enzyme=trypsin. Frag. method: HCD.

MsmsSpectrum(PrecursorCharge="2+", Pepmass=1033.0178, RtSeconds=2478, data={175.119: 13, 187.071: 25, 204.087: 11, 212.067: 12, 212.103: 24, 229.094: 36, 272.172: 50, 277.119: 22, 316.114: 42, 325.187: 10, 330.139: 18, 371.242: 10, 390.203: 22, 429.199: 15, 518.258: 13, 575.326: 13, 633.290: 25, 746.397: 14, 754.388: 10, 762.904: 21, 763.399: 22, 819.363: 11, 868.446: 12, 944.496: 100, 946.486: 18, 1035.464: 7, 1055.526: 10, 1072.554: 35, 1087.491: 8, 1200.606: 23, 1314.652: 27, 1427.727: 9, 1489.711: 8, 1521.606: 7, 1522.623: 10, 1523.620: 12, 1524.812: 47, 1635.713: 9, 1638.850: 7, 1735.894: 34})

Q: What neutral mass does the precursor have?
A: The calculation (m/z − 1.00728) × 2 returns 2064.021 Da.

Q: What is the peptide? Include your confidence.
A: {"NNTPNPLNQQPTGNGFVPR": 0.99}

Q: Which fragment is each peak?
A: [(944.496, "y(9)"), (272.172, "y(2)"), (1524.812, "y(14)"), (229.094, "b(2)"), (1072.554, "y(10)"), (1735.894, "y(16)"), (1314.652, "y(12)"), (212.103, "PN internal"), (1200.606, "y(11)"), (763.399, "y(14)(2+)+i"), (762.904, "y(14)(2+)"), (330.139, "b(3)"), (746.397, "y(7)"), (575.326, "y(5)"), (175.119, "y(1)"), (212.067, "b(2)-NH3"), (868.446, "y(16)(2+)"), (1055.526, "y(10)-NH3"), (754.388, "y(14)-NH3(2+)"), (325.187, "NPL internal"), (371.242, "y(3)"), (1427.727, "y(13)"), (1638.850, "y(15)")]

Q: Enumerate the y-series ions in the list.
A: y1, y2, y3, y5, y7, y9, y10, y11, y12, y13, y14, y15 and y16.

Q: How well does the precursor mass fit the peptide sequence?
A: Theoretical m/z 1033.0141; mass error +3.6 ppm.

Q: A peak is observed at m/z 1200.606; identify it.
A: Peak m/z 1200.606 -> y(11): the last 11 residues (QQPTGNGFVPR), charge 1+.